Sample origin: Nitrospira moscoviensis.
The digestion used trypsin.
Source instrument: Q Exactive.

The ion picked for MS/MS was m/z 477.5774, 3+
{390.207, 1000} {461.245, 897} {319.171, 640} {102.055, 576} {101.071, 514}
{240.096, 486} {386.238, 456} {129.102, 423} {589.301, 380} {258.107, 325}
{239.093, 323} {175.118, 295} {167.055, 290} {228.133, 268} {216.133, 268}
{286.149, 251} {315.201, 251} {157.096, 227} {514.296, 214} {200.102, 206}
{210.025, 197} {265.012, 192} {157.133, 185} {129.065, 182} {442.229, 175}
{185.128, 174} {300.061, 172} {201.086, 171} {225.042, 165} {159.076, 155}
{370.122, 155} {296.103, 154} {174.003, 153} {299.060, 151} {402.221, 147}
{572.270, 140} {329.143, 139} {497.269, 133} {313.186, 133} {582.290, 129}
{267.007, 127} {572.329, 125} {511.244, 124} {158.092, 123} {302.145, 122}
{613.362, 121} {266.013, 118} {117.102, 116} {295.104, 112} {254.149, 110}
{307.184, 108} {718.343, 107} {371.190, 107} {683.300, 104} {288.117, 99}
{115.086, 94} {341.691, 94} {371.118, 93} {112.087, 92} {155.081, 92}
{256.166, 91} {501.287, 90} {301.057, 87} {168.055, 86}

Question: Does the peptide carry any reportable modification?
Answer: Nope.

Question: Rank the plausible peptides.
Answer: LAQELSAEQAAGSR
Certainty: 0.99
Next best: nothing close

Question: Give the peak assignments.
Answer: y1+ = 175.118; y3+ = 319.171; y4+ = 390.207; y5+ = 461.245; y6+ = 589.301; y7+ = 718.343; b2+ = 185.128; b3+ = 313.186; b4+ = 442.229; y1-NH3+ = 158.092; y3-NH3+ = 302.145; y6-NH3+ = 572.270; y6-H2O++ = 286.149; a2+ = 157.133; internal AAG = 200.102; internal SAE = 288.117; internal AQE = 329.143; internal QEL = 371.190; imm(Q) = 101.071; imm(E) = 102.055; imm(R-NH3) = 112.087

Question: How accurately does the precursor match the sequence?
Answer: Calculation gives m/z 477.5793, hence an error of -4.0 ppm.

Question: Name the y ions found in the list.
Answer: y1, y3, y4, y5, y6 and y7.

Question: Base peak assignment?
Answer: It is y4+ at m/z 390.207: the last 4 residues (AGSR), charge 1+.

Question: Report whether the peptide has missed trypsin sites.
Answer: None present.